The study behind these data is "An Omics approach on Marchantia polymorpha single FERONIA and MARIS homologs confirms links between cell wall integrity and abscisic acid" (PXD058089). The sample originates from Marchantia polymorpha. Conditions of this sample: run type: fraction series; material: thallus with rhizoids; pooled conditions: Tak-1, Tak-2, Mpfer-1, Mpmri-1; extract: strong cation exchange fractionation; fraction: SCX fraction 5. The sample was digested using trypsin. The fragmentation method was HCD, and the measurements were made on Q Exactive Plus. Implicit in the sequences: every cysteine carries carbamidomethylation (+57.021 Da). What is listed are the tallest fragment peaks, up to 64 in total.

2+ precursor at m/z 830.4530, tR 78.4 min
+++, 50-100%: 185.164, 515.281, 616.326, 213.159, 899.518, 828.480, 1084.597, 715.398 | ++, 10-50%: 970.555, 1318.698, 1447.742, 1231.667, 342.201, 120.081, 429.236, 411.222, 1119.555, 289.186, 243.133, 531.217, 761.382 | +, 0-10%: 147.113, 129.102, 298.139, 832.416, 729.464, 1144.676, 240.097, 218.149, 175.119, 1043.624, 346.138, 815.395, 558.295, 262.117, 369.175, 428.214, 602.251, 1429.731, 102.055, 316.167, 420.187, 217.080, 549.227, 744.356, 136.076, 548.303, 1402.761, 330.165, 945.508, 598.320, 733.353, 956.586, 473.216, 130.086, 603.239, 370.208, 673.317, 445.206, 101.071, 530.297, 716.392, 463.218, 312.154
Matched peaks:
- a2, 185.164
- y5, 515.281
- y6, 616.326
- b2, 213.159
- y9, 899.518
- y8, 828.480
- y11, 1084.597
- y7, 715.398
- y10, 970.555
- y13, 1318.698
- y14, 1447.742
- y12, 1231.667
- b3, 342.201
- imm. F, 120.081
- b4, 429.236
- b4-H2O, 411.222
- y3, 289.186
- internal-IE, 243.133
- b7, 761.382
- y1, 147.113
- y1-H2O, 129.102
- internal-PEA, 298.139
- b8, 832.416
- y2, 218.149
- b8-NH3, 815.395
- b5-H2O, 558.295
- internal-FN, 262.117
- internal-PEAA, 369.175
- y14-H2O, 1429.731
- imm. E, 102.055
- internal-SFNA, 420.187
- internal-ES, 217.080
- b7-NH3, 744.356
- internal-IES, 330.165
- b9, 945.508
- y6-H2O, 598.320
- y1-NH3, 130.086
- internal-NAAL, 370.208
- b6-NH3, 673.317
- internal-IES-H2O, 312.154
Sequence: VIESFNAALVTPEAAK
Estimated confidence: confident, 99%
PTMs: none; Formula: C75H122N18O24; Error: +2.1 ppm; Share of listed intensity explained: 87%; Backbone bonds with an ion: 13 of 15; Observed mass: 1658.891 Da; Stretches of unproven order: V1-I2, P12-E13